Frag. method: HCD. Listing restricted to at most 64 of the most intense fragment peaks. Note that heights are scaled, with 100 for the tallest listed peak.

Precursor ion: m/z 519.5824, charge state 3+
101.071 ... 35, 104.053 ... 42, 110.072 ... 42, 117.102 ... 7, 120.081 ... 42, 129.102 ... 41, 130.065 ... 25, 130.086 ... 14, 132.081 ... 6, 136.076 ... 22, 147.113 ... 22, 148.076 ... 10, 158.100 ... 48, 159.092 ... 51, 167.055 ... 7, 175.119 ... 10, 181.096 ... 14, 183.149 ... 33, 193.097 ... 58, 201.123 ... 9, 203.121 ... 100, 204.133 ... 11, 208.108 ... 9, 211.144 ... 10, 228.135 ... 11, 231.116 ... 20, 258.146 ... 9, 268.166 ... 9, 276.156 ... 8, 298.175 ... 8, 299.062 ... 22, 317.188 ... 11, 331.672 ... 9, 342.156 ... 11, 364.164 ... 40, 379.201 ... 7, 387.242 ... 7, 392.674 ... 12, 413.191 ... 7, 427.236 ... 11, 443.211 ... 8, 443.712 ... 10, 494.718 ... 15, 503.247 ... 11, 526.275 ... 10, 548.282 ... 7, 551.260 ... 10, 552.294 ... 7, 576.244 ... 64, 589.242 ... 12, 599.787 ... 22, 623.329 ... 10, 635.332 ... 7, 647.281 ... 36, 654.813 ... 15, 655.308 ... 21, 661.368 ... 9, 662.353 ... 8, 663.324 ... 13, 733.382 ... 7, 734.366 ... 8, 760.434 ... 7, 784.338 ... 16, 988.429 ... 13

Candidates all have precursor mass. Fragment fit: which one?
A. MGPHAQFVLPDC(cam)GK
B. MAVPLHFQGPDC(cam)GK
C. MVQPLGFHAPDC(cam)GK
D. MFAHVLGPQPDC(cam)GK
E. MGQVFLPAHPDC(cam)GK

Option: C; peptide: MVQPLGFHAPDC(cam)GK. Count of matched b and y ions: 4 for A, 4 for B, 12 for C, 4 for D and 6 for E.

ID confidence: very strong, 99%
Fragment assignments: y1 at 147.113 | y2 at 204.133 | y3 at 364.164 | y5 at 576.244 | y6 at 647.281 | y7 at 784.338 | y7^2+ at 392.674 | y9 at 988.429 | y9^2+ at 494.718 | y10^2+ at 551.260 | y11^2+ at 599.787 | b2 at 231.116 | y1-18 at 129.102 | y1-17 at 130.086 | y12-18^2+ at 654.813 | y12-17^2+ at 655.308 | a2 at 203.121 | int(PL-28) at 183.149 | int(PL) at 211.144 | int(VQ) at 228.135 | int(PLG) at 268.166 | int(GFH) at 342.156 | int(GFHA) at 413.191 | int(PLGFH) at 552.294 | int(PLGFHA) at 623.329 | immonium Q at 101.071 | immonium M at 104.053 | immonium H at 110.072 | immonium F at 120.081